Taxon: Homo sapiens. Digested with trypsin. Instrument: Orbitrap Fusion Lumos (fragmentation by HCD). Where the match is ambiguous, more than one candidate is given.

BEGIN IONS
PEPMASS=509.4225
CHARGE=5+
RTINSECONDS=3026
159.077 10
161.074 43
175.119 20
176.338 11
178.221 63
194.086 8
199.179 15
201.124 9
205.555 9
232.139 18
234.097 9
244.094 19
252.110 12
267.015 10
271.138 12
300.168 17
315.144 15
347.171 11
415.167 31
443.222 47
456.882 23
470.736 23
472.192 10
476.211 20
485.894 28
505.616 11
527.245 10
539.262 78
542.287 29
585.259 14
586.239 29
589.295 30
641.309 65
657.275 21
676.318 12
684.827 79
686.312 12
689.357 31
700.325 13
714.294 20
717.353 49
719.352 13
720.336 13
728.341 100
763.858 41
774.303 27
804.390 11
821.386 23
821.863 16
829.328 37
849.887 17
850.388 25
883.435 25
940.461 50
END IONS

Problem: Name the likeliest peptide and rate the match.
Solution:
1) GMGGHGYGGAGDASSGFHGGHFVHMR (99%)

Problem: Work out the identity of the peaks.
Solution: {"int. AS": 159.077, "a2": 161.074, "y1": 175.119, "int. AGD": 244.094, "int. GGH": 252.110, "y3": 443.222, "y12^3": 456.882, "y8^2": 470.736, "y13^3": 485.894, "y9^2": 539.262, "y4": 542.287, "y11^2": 641.309, "y12-NH3^2": 676.318, "y12^2": 684.827, "y5": 689.357, "y13^2": 728.341, "y14^2": 763.858, "b9": 774.303, "y15^2": 821.386, "y16^2": 849.887, "y16^2 13C": 850.388, "y7": 883.435, "y8": 940.461}

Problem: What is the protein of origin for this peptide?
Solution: Heterogeneous nuclear ribonucleoprotein H3 (HNRNPH3, P31942), residues 175 to 200.